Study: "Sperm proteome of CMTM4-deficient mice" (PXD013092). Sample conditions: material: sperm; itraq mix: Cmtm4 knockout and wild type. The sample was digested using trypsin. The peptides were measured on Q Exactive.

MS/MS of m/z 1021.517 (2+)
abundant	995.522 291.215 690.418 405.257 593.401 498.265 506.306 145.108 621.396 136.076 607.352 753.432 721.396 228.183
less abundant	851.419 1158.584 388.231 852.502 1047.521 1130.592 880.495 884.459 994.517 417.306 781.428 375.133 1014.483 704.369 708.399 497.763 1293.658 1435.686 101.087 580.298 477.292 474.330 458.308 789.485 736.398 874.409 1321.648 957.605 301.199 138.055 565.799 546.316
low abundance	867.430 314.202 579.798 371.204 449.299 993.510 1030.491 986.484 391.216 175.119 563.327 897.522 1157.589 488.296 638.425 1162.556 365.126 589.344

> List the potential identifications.
[+144.1021]-K[+144.1021]GFC[+57.0215]VDYYNTTNK[+144.1021] (prob. 0.99)

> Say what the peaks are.
136.08 imm Y; 145.11 tag ion; 291.22 y1; 365.13 internal-GFC[+57.0215]; 375.13 internal-C[+57.0215]VD; 388.23 y2-NH3; 405.26 y2; 417.31 b1; 474.33 b2; 488.30 y3-H2O; 498.27 b6^2; 506.31 y3; 579.80 b7^2; 580.30 b7^2 iso1; 589.34 y4-H2O; 593.40 a3; 607.35 y4; 621.40 b3; 704.37 y5-NH3; 721.40 y5; 753.43 a4; 781.43 b4; 852.50 a5; 867.43 y6-NH3; 880.50 b5; 884.46 y6; 995.52 b6; 1030.49 y7-NH3; 1047.52 y7; 1130.59 a7; 1158.58 b7; 1162.56 y8; 1293.66 a8; 1321.65 b8; 1435.69 b9

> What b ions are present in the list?
b1, b2, b3, b4, b5, b6, b7, b8 and b9.

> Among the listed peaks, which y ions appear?
y1, y2, y3, y4, y5, y6, y7 and y8.

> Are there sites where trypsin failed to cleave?
1 missed, following K1.